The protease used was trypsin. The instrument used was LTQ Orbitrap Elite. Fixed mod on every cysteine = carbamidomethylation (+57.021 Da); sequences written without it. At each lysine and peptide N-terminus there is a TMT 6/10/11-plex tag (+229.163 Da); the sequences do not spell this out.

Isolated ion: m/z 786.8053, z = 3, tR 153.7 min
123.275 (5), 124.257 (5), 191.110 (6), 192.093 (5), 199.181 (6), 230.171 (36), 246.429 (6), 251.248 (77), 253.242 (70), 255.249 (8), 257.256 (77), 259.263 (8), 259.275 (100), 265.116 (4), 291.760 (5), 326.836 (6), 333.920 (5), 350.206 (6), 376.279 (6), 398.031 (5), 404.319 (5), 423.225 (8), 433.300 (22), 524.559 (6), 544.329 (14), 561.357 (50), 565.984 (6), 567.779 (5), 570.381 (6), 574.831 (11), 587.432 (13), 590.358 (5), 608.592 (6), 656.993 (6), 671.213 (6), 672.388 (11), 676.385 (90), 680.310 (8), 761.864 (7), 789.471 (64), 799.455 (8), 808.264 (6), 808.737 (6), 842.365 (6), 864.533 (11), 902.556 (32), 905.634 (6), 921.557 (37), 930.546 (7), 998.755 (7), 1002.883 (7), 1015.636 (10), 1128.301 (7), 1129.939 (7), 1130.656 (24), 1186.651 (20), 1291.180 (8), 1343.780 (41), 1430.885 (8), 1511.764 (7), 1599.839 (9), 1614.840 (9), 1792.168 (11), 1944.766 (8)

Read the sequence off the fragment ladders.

Precursor at m/z 786.8053 and 3+, hence neutral mass 2357.394 Da.

The y series goes from the C-terminus, and its starting value is water plus a proton (19.018):
y1 376.279: +357.261 = K(+229.16)
y2 433.300: +57.021 = G
y3 561.357: +128.057 = Q
y4 676.385: +115.028 = D
y5 789.471: +113.086 = L/I
y6 902.556: +113.085 = L/I
y7 1015.636: +113.080 = L/I
y8 1130.656: +115.020 = D
What remains between the final y ion and the whole peptide (MH+)? 1227.75 = an unassigned stretch

Stepping through the b ions from the N-terminus, beginning from a proton (1.007):
b1 587.432: +586.425 = K(+229.16) with the terminal +229.16
b3 864.533: +277.101 = perhaps N + Y (order unknown)
b4 921.557: +57.024 = G
b(n) 1343.780: +422.223 = an unassigned stretch

Joining the ladders at b 921.557 and y 1130.656: 307.20 = an unassigned stretch

What the steps support is K[277.101]G[307.20]DLLLDQGK; they leave the rest open. Leu and Ile weigh the same, so both are written L.

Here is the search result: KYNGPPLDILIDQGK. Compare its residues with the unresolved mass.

277.101: YN, 277.106 by calculation
307.20: PPL, 307.190 by calculation
Whole peptide: calculated 2357.393 Da, measured 2357.394.

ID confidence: confident, 99%
Peak labels:
230.171: whole tag
376.279: y1
423.225: PPLD internal
433.300: y2
544.329: y3-17
561.357: y3
587.432: b1
672.388: b8^2
676.385: y4
789.471: y5
864.533: b3
902.556: y6
921.557: b4
1015.636: y7
1130.656: y8
1343.780: b8